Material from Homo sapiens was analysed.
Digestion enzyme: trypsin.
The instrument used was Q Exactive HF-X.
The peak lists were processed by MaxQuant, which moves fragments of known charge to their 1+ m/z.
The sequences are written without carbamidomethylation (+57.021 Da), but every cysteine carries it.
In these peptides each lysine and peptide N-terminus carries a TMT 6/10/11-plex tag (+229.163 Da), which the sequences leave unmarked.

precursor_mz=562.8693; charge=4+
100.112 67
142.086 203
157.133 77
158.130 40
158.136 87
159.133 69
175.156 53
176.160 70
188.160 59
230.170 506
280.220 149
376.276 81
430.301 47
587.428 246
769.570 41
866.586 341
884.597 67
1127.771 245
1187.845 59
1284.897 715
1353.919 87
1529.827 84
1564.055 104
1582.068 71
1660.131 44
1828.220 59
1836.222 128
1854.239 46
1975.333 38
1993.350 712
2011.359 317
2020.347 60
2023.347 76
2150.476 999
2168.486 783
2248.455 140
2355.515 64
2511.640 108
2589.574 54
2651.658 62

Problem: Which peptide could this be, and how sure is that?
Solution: {"KPLS[Phospho]PPKKK": "near certain, 99%"}

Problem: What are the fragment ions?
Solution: 230.170 cleaved tag, 376.276 y1, 587.428 b1, 769.570 a3, 866.586 b4-H3PO4, 1187.845 y4, 1284.897 y5, 1353.919 y6-H3PO4, 1564.055 y8-H3PO4, 2248.455 parent